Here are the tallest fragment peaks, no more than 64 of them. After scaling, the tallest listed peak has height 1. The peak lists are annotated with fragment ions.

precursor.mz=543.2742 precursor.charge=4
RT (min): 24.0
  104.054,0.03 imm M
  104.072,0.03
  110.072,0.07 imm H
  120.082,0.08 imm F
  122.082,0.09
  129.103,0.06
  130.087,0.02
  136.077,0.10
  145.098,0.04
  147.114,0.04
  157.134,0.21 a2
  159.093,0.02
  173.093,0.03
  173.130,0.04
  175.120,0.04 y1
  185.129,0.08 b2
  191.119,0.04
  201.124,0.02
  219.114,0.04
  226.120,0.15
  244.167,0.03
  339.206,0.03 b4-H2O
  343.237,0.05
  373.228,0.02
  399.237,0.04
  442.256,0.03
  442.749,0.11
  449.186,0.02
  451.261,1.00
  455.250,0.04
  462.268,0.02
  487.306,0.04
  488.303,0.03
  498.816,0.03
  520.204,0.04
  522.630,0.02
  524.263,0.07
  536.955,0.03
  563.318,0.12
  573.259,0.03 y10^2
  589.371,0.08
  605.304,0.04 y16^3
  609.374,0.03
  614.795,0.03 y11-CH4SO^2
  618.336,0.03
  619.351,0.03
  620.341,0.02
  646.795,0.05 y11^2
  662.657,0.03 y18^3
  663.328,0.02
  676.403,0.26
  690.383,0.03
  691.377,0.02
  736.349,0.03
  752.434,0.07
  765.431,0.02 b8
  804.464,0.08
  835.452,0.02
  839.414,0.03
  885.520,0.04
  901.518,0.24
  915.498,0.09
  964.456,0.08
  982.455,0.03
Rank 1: ALATHALSIFGDHQDVM[+15.9949]ATR (very likely)
PTMs: oxidation on M17 | Molecular formula: C93H148N28O30S | Monoisotopic mass: 2169.0637 Da | Intensity explained: 17% | Cleavages seen: 6 of 19 | Protein: Pyruvate:ferredoxin oxidoreductase (DEACI_1060, A0A8S0XVN2) | Location: 115-134 | Species: Acididesulfobacillus acetoxydans | Precursor neutral mass: 2169.068 Da
Apparently also in the isolation window: ALPQLTSLSR [z=2] - y4 462.268, y5 563.318, y6 676.403, y7 804.464, y8 901.518

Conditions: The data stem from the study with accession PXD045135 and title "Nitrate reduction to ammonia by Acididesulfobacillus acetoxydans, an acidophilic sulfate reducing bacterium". organism=Acididesulfobacillus acetoxydans. Experimental condition: strain: DSM 29876; material: cells; medium: anoxic basal medium with glycerol and yeast extract; time: mid-exponential phase; treatment: nitrate as electron acceptor (20 mM nitrate). The protein sample was treated with trypsin for digestion. For these measurements the instrument was Orbitrap Exploris 480 and fragmentation was done by HCD.